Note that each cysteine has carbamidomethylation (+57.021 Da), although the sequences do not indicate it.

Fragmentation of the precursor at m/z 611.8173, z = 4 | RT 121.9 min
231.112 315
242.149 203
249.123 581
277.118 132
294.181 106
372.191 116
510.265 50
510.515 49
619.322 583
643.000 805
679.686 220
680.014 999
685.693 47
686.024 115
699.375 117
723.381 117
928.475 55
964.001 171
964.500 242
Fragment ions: y2 +FK at 294.18 | y12^2 at 699.38 | y17^2 at 928.48 | y17^3 at 619.32 | y18^2 +A at 964.00 | y18^3 at 643.00 | y19^3 +Q at 685.69 | y20^3 +L at 723.38 | b2 +EF at 277.12 | b3-H2O at 372.19 | a2 at 249.12 | internal LQ at 242.15 | y18^2 M+1 at 964.50
Call: EFLQAGASKDHFRDVGLHAAFK (highly likely)
Modified residues: none | Molecular formula: C111H166N32O31 | Calculated mass: 2443.2397 Da | Share of listed intensity explained: 65% | Cleavages seen: 6 of 21 | From protein: DNA-directed RNA polymerase subunit beta (rpoB, Q88QP2) | Location: 37-58

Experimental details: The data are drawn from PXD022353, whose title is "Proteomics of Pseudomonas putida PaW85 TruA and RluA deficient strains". Derived from Pseudomonas putida KT2440. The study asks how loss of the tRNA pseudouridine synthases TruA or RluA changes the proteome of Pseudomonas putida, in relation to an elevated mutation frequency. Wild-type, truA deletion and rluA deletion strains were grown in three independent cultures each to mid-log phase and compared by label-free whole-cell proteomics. Experimental condition: strain: PaW85 (KT2440 isogenic); material: whole cells; genotype: truA deletion; medium: M9 glucose + casamino acids; time: mid-log phase. Digestion enzyme: trypsin. The mass spectrometer used for acquisition was LTQ Orbitrap XL.